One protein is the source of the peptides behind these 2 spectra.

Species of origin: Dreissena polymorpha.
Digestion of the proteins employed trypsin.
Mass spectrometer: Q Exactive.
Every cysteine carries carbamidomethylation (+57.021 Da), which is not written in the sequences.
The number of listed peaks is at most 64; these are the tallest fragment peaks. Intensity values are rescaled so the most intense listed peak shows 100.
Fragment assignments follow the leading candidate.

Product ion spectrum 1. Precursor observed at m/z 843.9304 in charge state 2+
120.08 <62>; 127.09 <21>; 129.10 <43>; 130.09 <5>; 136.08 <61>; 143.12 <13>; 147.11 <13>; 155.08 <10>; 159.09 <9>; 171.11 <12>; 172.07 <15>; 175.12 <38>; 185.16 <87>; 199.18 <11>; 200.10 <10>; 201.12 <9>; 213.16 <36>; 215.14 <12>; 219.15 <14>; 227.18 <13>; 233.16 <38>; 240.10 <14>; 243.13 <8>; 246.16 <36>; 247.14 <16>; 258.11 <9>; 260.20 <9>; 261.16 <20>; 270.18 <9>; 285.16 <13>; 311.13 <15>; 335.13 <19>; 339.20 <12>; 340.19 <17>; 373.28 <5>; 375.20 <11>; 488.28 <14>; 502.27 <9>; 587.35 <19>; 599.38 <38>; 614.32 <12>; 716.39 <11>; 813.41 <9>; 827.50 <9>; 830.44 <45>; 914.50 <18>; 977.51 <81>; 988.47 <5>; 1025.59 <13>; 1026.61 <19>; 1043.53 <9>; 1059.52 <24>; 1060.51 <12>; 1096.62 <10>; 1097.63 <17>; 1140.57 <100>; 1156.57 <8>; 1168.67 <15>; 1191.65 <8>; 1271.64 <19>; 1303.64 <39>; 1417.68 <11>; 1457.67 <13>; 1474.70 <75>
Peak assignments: 1140.57: y9; 185.16: a2; 977.51: y8; 1474.70: y12; 120.08: imm F; 136.08: imm Y; 830.44: y7; 1303.64: y10; 175.12: y1; 213.16: b2; 246.16: y2; 587.35: y5; 335.13: internal-GNY; 172.07: internal-GN; 488.28: y4; 1457.67: y12-NH3; 285.16: internal-IGN; 143.12: internal-IG-CO; 215.14: internal-LE-CO; 171.11: internal-IG; 375.20: y3; 716.39: y6; 1417.68: y11; 270.18: b3; 813.41: y7-NH3; 243.13: internal-LE
Best hit: VIGNYYFNEVLEAR (99%)

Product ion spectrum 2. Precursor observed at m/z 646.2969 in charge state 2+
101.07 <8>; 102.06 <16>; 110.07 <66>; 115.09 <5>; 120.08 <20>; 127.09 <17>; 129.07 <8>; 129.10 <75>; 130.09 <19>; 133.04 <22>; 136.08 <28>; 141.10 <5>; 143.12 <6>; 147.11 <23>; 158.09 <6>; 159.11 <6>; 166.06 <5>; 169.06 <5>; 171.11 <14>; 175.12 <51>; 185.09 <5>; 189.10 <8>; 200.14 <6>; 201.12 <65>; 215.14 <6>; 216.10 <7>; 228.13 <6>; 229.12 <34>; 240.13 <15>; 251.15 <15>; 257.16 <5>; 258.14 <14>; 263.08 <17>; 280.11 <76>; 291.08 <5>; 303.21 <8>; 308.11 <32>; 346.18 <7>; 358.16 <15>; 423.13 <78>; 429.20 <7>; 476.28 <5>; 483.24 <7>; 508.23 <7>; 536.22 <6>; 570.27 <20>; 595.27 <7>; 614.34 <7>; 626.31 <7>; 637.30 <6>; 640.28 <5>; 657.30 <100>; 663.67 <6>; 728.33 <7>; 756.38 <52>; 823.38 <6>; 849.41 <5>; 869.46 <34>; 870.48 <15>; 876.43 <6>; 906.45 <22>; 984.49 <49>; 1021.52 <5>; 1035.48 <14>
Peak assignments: 657.30: y6; 423.13: b3; 280.11: a2; 110.07: imm H; 201.12: internal-DL-CO; 756.38: y7; 175.12: y1; 984.49: y9; 869.46: y8; 229.12: internal-DL; 308.11: b2; 133.04: a1; 570.27: y5; 120.08: imm F; 483.24: y4; 346.18: y3; 158.09: y1-NH3; 536.22: b4; 640.28: y6-NH3
Best hit: CFDLVSSHGNR (99%)

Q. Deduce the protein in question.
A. Uncharacterized protein (DPMN_087123, A0A9D4KTA5).

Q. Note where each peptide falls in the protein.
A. CFDLVSSHGNR (367-377), VIGNYYFNEVLEAR (496-509).

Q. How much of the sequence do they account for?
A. In residues: 25 of 758, or 3%.